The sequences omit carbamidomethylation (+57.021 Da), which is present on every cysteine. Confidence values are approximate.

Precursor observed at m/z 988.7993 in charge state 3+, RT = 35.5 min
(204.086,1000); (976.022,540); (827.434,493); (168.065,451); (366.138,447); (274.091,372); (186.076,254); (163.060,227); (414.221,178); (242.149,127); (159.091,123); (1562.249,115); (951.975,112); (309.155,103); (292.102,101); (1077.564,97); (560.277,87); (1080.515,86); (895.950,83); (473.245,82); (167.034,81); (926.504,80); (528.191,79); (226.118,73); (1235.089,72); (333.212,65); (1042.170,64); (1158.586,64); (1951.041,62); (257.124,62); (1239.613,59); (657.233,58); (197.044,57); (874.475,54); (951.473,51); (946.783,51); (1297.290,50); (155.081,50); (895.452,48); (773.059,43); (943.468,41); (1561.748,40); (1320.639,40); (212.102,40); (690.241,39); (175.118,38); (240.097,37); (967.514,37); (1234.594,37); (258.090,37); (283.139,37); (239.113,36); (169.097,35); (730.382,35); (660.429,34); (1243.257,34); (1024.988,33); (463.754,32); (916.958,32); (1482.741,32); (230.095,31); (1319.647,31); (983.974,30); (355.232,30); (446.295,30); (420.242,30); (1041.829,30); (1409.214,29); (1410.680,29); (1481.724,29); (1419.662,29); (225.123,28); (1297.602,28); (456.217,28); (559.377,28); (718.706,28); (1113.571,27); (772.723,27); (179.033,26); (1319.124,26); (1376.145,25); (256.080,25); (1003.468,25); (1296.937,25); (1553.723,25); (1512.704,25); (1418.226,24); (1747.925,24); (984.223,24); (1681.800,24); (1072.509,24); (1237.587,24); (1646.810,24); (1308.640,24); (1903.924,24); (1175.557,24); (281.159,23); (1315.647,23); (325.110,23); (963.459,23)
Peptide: LQLSNGNM(+15.99)TLTLLSVK plus an N-glycan near 1216 Da; its composition is open, 90%
Fragment ions: 168.065 [HexNAc-2H2O], 186.076 [HexNAc-H2O], 204.086 [HexNAc], 225.123 [b2-NH3], 242.149 [b2], 333.212 [y3], 355.232 [b3], 366.138 [HexHexNAc], 446.295 [y4], 528.191 [Hex2HexNAc], 559.377 [y5], 660.429 [y6], 718.706 [Y2 3+], 772.723 [Y3 3+], 773.059 [Y3 3+ isotope], 874.475 [Y0 2+], 976.022 [Y1 2+], 1077.564 [Y2 2+], 1158.586 [Y3 2+], 1239.613 [Y4 2+], 1320.639 [Y5 2+], 1951.041 [Y1]

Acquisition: Digestion was done with trypsin. Fragment ions were generated by HCD.